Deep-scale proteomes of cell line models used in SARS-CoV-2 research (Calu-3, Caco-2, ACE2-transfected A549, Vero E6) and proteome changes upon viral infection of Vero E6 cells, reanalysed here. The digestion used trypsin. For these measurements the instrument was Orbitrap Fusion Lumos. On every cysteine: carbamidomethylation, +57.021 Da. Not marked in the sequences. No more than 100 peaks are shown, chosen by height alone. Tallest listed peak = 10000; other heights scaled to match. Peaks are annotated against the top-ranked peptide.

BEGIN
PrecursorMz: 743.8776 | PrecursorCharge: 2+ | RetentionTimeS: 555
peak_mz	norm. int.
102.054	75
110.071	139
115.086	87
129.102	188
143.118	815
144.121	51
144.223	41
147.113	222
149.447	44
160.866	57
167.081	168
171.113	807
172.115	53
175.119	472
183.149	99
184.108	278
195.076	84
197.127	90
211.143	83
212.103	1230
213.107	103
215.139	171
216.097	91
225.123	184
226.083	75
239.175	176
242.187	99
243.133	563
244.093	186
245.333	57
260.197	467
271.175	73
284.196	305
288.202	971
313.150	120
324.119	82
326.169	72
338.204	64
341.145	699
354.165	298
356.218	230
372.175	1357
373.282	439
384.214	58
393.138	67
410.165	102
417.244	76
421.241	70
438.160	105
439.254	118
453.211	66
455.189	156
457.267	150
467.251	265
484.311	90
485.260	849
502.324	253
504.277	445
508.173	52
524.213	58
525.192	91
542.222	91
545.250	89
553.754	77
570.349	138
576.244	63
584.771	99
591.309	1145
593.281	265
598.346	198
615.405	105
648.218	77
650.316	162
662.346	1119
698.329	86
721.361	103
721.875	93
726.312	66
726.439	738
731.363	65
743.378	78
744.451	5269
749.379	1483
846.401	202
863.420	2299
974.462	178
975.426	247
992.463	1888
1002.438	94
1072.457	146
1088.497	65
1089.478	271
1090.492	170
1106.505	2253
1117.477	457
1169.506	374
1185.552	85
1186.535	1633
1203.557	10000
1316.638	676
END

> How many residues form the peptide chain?
Length: 14 residues.

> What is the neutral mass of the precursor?
First m/z − 1.00728, then × 2: 1485.741 Da.

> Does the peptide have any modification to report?
Negative.

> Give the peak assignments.
102.054 → imm E
143.118 → a2
144.121 → a2+i
171.113 → b2
172.115 → b2+i
175.119 → y1
183.149 → internal LP-28
184.108 → internal PN-28
211.143 → internal LP
212.103 → internal PN
213.107 → internal PN+i
215.139 → internal EL-28
216.097 → internal NE-28
225.123 → internal EL-18
226.083 → internal NE-18
243.133 → internal EL
244.093 → internal NE
271.175 → y2-17
284.196 → b3
288.202 → y2
341.145 → internal PNE
417.244 → y3
455.189 → internal PNEN
504.277 → y4
542.222 → internal PNENS
553.754 → y10^2
591.309 → y5
593.281 → y11-18^2
650.316 → y12-17^2
662.346 → y6
731.363 → y7-18
749.379 → y7
846.401 → y8-17
863.420 → y8
992.463 → y9
1088.497 → y10-18
1089.478 → y10-17
1106.505 → y10
1185.552 → y11-18
1186.535 → y11-17
1203.557 → y11
1316.638 → y12

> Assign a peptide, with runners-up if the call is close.
GLLPNENSASSELR (0.99)